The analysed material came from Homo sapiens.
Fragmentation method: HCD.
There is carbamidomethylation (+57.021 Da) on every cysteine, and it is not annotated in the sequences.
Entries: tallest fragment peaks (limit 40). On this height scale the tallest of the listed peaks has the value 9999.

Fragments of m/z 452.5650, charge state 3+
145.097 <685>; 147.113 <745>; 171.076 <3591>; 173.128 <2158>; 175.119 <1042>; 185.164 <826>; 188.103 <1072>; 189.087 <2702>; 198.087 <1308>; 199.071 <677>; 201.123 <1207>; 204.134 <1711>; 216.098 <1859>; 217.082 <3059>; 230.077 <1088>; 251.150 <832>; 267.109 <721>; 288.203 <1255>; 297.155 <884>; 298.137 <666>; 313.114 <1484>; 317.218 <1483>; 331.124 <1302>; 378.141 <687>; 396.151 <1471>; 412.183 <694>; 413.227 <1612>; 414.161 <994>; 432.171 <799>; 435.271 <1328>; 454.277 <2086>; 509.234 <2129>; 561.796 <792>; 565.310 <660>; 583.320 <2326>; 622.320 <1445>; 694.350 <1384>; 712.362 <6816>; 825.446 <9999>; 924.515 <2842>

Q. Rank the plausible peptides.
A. TDNTVIEEHLGK
Assignment confidence: 99%

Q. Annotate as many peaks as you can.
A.
147.113	y(1)
173.128	TV-CO internal
188.103	NT-CO internal
189.087	a(2)
198.087	NT-H2O internal
199.071	b(2)-H2O
201.123	TV internal
204.134	y(2)
216.098	NT internal
217.082	b(2)
230.077	DN internal
251.150	HL internal
267.109	EH internal
313.114	b(3)-H2O
317.218	y(3)
331.124	b(3)
378.141	EEH-H2O internal
396.151	EEH internal
413.227	y(7)++
414.161	b(4)-H2O
432.171	b(4)
454.277	y(4)
509.234	IEEH internal
561.796	y(10)-NH3++
565.310	y(5)-H2O
583.320	y(5)
694.350	y(6)-H2O
712.362	y(6)
825.446	y(7)
924.515	y(8)

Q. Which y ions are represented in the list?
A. y1, y2, y3, y4, y5, y6, y7 and y8.

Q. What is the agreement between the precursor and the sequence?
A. Using the theoretical m/z of 452.5649, one obtains an error of +0.2 ppm.

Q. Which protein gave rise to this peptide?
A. Ribosomal protein uL30-like (RPL7L1, Q6DKI1), residues 177 to 188.